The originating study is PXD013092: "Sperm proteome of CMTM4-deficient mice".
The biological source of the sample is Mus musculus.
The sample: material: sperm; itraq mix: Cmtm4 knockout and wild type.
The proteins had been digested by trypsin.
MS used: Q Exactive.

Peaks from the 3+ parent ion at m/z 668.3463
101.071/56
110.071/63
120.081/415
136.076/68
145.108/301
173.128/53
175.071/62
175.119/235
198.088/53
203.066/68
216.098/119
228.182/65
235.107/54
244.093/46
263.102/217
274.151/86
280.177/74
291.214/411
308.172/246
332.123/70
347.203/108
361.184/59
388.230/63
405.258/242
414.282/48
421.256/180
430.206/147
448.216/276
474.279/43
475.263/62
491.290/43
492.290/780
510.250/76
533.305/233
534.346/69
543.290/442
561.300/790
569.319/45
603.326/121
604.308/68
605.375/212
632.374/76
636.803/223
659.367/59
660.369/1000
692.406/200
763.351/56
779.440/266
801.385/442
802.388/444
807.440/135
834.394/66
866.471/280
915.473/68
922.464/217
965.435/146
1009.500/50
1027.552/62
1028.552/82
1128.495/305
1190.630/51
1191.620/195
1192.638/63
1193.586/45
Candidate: [iTRAQ4plex]-ESSLVFDSQSSSISNK[iTRAQ4plex]
Estimated confidence: very strong, 99%
Mods: an iTRAQ 4-plex tag on the N-terminus and an iTRAQ 4-plex tag on K16
Precursor error: +3.6 ppm
Bonds covered: 15 of 15
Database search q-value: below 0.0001
From protein: Aminopeptidase N (Anpep, P97449)
Location: 363-378
Protein's organism: Mus musculus
Identified fragments:
- 291.214: y1+
- 405.258: y2+
- 492.290: y3+
- 605.375: y4+
- 692.406: y5+
- 779.440: y6+
- 866.471: y7+
- 274.151: b1+
- 361.184: b2+
- 448.216: b3+
- 561.300: b4+
- 660.369: b5+
- 807.440: b6+
- 922.464: b7+
- 1009.500: b8+
- 388.230: y2-NH3+
- 474.279: y3-H2O+
- 475.263: y3-NH3+
- 430.206: b3-H2O+
- 543.290: b4-H2O+
- 533.305: a4+
- 632.374: a5+
- 175.071: int(SS)
- 198.088: int(SQ-H2O)
- 203.066: int(DS)
- 216.098: int(SQ)
- 235.107: int(FD-CO)
- 263.102: int(FD)
- 101.071: imm(Q)
- 120.081: imm(F)
- 145.108: tag ion